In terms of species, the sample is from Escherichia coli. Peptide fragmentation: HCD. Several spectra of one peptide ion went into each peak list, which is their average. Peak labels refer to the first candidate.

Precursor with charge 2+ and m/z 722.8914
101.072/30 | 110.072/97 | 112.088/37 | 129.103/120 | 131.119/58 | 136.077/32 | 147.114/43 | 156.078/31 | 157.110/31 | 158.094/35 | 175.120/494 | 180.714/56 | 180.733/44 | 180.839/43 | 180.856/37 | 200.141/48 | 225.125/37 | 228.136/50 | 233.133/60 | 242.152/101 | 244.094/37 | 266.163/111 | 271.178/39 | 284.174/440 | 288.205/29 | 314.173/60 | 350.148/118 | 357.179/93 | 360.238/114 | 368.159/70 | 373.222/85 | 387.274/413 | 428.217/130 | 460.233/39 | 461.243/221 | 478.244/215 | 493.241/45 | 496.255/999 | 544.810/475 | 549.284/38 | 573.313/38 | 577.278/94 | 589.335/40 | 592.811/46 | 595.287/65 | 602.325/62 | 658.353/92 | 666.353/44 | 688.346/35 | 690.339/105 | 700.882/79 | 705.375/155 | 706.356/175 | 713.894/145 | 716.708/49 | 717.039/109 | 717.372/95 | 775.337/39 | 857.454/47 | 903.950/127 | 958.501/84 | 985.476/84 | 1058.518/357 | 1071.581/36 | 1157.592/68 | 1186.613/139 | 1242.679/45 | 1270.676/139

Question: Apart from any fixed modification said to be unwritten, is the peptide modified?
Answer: No, none.

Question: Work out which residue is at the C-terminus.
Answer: Arginine [R].

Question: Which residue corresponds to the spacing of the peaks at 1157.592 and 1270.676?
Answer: The gap is 113.084, which matches leucine or isoleucine (L/I), residue mass 113.084.

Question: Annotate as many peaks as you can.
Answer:
175.12 y1
288.21 y2
387.27 y3
589.34 y5
373.22 y6²⁺
544.81 y9²⁺
602.33 y10²⁺
666.35 y11²⁺
242.15 b2
357.18 b3
1058.52 b9
1157.59 b10
1270.68 b11
157.11 y1-H2O
158.09 y1-NH3
271.18 y2-NH3
857.45 y7-NH3
958.50 y8-NH3
1071.58 y9-NH3
1186.61 y10-NH3
225.13 b2-NH3
1242.68 a11
713.89 precursor-H2O²⁺
101.07 immonium Q
112.09 immonium R-NH3

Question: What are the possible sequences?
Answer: IQDLTERSDVLR [firm]

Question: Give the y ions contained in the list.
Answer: y1, y2, y3, y5, y6, y9, y10 and y11.

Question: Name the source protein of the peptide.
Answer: Peptide chain release factor RF2 (prfB, P07012), residues 11 to 22.

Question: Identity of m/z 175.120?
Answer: The m/z 175.120 peak is y1, meaning the last residue (R), charge 1+.